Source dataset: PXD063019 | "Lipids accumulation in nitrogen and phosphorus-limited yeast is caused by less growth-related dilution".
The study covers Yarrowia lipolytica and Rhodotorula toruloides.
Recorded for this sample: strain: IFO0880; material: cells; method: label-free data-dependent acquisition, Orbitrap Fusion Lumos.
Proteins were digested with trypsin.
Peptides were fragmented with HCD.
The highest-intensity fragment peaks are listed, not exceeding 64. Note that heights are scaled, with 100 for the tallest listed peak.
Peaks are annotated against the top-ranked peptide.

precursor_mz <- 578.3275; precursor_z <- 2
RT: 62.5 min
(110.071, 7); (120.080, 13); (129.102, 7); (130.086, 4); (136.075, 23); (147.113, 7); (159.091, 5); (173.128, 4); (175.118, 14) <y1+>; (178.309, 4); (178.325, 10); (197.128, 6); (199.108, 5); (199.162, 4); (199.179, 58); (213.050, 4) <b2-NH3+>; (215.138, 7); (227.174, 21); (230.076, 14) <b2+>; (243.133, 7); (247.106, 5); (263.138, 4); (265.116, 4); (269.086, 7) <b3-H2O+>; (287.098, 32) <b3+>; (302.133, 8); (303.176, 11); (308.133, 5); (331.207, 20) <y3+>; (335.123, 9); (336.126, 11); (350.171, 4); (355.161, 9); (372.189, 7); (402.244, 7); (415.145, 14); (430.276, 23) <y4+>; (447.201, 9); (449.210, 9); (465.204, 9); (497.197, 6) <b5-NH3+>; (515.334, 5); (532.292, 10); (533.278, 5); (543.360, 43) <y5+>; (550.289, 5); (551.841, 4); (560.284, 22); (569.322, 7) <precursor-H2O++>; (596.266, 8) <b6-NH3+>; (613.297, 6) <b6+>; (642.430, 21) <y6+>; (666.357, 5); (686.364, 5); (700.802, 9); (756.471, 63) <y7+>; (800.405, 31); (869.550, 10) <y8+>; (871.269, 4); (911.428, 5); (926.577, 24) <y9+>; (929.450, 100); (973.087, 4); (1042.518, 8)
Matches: {"DNGLNVIVGVR": "very high, 99%"}
Modifications: none
Formula: C49H86N16O16
Calculated monoisotopic mass: 1154.6408 Da
Precursor error: -0.3 ppm
Share of listed intensity explained: 36%
Bonds covered: 8 of 10
Observed mass: 1154.640 Da
Order not shown by the fragments: D1-N2, G9-V10